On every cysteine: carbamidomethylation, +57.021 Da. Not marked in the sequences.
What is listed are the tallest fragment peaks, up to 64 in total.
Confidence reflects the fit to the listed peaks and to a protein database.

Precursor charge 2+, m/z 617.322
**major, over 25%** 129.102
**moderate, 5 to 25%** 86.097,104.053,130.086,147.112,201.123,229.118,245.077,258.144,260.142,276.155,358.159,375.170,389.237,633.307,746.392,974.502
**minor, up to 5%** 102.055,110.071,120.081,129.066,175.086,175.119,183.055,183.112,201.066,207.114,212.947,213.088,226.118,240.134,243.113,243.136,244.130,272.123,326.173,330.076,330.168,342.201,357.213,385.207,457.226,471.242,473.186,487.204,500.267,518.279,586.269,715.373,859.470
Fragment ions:
- Imm-L/I, 86.10
- Imm-E, 102.06
- Imm-M, 104.05
- y1-18, 129.10
- y1-17, 130.09
- y1, 147.11
- int DI-28, 201.12
- int DI, 229.12
- b2-17, 243.11
- int KD, 244.13
- int DE, 245.08
- y2-18, 258.14
- b2, 260.14
- y2, 276.16
- int DII, 342.20
- int KDI, 357.21
- int IDE, 358.16
- b3, 375.17
- y3, 389.24
- int DIID, 457.23
- int IIDE, 471.24
- int DELE, 487.20
- y4-18, 500.27
- y4, 518.28
- y5, 633.31
- y6, 746.39
- y7, 859.47
- y8, 974.50
Hits:
1. MKDIIDELEK: 99%
PTMs: none | Chemical formula: C53H92N12O19S | Measured neutral mass: 1232.629 Da | Residues whose order the peaks leave open: M1-K2

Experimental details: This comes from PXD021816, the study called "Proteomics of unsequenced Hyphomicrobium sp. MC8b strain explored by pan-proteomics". The sample analysed here came from Hyphomicrobium sp. MC8b. Sample details: strain: MC8b; material: cells; medium: mineral minimal medium; time: exponential phase; genome: PRJEB40967. Proteins were digested with trypsin. Spectrometer: Q Exactive HF.